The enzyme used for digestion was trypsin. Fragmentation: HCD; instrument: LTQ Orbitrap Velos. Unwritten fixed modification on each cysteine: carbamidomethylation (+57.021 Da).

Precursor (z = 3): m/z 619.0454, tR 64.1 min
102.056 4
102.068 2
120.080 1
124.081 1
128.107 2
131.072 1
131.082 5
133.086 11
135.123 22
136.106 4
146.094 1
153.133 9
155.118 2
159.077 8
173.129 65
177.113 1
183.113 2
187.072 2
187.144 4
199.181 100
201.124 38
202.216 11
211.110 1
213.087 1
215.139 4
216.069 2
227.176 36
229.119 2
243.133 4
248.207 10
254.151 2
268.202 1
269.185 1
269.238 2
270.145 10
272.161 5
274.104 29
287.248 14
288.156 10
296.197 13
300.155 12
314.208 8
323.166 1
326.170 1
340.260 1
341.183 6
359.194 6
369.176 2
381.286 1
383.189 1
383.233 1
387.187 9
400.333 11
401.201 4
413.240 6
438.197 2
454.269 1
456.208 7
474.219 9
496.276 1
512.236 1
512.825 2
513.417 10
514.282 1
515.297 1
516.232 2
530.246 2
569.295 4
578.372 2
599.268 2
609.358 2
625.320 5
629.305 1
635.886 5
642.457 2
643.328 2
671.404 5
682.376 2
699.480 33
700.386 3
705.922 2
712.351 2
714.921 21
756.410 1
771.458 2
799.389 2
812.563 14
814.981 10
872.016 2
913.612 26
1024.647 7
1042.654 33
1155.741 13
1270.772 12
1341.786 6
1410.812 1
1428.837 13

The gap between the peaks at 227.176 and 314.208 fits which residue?
A residue mass of 87.032, that of serine (S), matches the observed gap of 87.032.

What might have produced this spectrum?
ILSISADIETIGEILK(+6.02)K(+6.02)
ID confidence: firm
Other possibilities: none

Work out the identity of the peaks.
153.133: y1 | 287.248: y2 | 400.333: y3 | 513.417: y4 | 642.457: y5 | 699.480: y6 | 812.563: y7 | 913.612: y8 | 1042.654: y9 | 1155.741: y10 | 578.372: y10++ | 1270.772: y11 | 635.886: y11++ | 671.404: y12++ | 1428.837: y13 | 714.921: y13++ | 771.458: y14++ | 814.981: y15++ | 227.176: b2 | 314.208: b3 | 700.386: b7 | 135.123: y1-H2O | 136.106: y1-NH3 | 269.238: y2-H2O | 1024.647: y9-H2O | 512.825: y9-H2O++ | 1410.812: y13-H2O | 705.922: y13-H2O++ | 296.197: b3-H2O | 682.376: b7-H2O | 199.181: a2 | 131.082: internal SA-CO | 159.077: internal SA | 173.129: internal LS-CO | 183.113: internal LS-H2O | 187.072: internal AD | 187.144: internal TI-CO | 201.124: internal LS | 215.139: internal TI | 229.119: internal DI | 243.133: internal IE | 248.207: internal LK(+6.02) | 254.151: internal ISA-H2O | 270.145: internal SIS-H2O | 272.161: internal ISA | 274.104: internal SAD | 288.156: internal SIS | 300.155: internal ADI | 359.194: internal SISA | 387.187: internal ISAD | 401.201: internal ETIG | 413.240: internal IGEI | 102.056: E immonium

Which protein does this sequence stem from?
Heterogeneous nuclear ribonucleoprotein K (Hnrnpk, P61979), residues 87 to 103.

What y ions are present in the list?
y1, y2, y3, y4, y5, y6, y7, y8, y9, y10, y11, y12, y13, y14 and y15.

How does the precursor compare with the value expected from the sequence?
Calculated m/z 619.0445 implies an error of +1.5 ppm.

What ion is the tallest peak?
m/z 199.181, ion a2, the first 2 residues (IL), charge 1+, minus CO.